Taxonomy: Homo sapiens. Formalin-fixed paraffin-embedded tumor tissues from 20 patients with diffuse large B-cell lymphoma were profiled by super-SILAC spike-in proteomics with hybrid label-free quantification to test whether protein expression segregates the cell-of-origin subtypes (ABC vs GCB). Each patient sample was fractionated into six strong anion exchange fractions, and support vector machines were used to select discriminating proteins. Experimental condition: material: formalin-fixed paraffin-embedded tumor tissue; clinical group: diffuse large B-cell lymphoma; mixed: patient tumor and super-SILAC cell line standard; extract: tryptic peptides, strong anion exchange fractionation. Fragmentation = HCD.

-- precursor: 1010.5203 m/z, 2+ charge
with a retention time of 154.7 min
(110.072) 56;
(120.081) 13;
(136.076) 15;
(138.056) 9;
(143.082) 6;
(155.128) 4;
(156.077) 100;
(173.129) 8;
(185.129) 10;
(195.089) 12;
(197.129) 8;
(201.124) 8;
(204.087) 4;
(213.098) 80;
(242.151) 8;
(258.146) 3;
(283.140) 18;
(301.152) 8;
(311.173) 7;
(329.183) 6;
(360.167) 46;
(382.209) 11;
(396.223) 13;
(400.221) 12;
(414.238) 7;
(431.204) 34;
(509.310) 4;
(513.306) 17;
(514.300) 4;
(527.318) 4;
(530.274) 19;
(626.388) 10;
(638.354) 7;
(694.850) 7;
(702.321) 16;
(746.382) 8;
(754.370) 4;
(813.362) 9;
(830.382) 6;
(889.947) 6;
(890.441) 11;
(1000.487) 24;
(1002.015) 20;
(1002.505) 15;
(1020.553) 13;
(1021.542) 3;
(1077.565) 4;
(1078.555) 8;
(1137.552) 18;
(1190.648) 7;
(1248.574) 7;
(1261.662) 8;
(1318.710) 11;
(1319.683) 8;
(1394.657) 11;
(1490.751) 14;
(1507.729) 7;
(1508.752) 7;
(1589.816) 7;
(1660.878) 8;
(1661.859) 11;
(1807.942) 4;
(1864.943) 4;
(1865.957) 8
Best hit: AAVSALLEQHGLQGDVAFGH
Confidence: confident
Mods: none
Molecular formula: C89H138N26O28
Precursor error: +4.3 ppm
Bond coverage: 16 of 19
Species: Homo sapiens
Residues whose order the peaks leave open: E8-Q9, G14-D15
Annotated peaks:
ion	m/z
y1	156.077
y2	213.098
y3	360.167
y4	431.204
y5	530.274
y7	702.321
y8	830.382
y10	1000.487
y11	1137.552
y13	1394.657
y14	1507.729
y14++	754.370
y17++	889.947
b2	143.082
b3	242.151
b4	329.183
b5	400.221
b6	513.306
b7	626.388
b10	1020.553
b11	1077.565
b12	1190.648
b13	1318.710
b15	1490.751
b16	1589.816
b17	1660.878
b18	1807.942
b19	1864.943
y2-H2O	195.089
y8-NH3	813.362
y12-NH3	1248.574
b4-H2O	311.173
b5-H2O	382.209
parent-NH3++	1002.015
int AL	185.129
int AVS	258.146
immonium H	110.072
immonium F	120.081
y17++ 13C	890.441
b19 13C	1865.957